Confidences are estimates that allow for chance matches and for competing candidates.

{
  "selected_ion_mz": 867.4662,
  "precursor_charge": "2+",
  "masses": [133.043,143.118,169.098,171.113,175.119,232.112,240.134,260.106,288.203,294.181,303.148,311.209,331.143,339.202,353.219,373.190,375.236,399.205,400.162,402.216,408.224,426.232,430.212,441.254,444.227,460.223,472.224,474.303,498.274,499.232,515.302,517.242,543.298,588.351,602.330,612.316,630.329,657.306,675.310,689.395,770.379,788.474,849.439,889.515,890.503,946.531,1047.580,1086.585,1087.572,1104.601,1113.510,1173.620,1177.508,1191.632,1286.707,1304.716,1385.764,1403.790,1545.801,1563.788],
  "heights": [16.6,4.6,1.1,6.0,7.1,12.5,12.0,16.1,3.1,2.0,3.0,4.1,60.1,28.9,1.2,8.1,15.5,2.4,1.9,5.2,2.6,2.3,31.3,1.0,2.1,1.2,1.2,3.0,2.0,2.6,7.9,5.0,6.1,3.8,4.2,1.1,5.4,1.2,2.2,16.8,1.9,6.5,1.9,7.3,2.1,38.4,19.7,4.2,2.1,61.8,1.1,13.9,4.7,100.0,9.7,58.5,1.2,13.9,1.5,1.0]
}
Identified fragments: y1 +R 175.119 | y2 +I 288.203 | y3 +S 375.236 | y4 +V 474.303 | y5 +N 588.351 | y6 +T 689.395 | y8 +TV 889.515 | y9 +G 946.531 | y10 +T 1047.580 | y11 +G 1104.601 | y12 +S 1191.632 | y13 +L 1304.716 | y14 +V 1403.790 | b2 +GI 171.113 | b3 +C[+57.0215] 331.143 | b4 +V 430.212 | b5 +L 543.298 | b6 +S 630.329 | y11-H2O 1086.585 | y11-NH3 1087.572 | y12-H2O 1173.620 | y13-H2O 1286.707 | y14-H2O 1385.764 | y15-H2O 1545.801 | b6-H2O 612.316 | a2 143.118 | a3 303.148 | a4 402.216 | a5 515.302 | a6 602.330 | int. C[+57.0215]V-CO 232.112 | int. C[+57.0215]V 260.106 | int. IC[+57.0215]V 373.190 | int. C[+57.0215]VLS 460.223 | Imm-C(cam) 133.043
Candidate sequences:
  GIC[+57.0215]VLSGTGTVTNVSIR - 99%
Mods: carbamidomethylation on C3; Cleavages seen: 14 of 16; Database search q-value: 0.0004; Order not fixed by the main ion series: G1-I2, T10-V11

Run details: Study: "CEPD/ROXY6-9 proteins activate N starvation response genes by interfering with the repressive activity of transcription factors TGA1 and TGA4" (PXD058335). The material is from Arabidopsis thaliana. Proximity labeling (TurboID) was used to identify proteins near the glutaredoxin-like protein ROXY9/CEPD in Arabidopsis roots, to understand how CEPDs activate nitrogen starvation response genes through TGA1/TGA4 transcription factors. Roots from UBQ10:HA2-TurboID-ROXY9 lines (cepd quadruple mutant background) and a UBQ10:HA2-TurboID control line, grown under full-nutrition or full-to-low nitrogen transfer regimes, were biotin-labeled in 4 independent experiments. Digest: trypsin. Acquired on Q Exactive HF. Where isotope peaks gave a fragment's charge, it was converted to its singly charged m/z.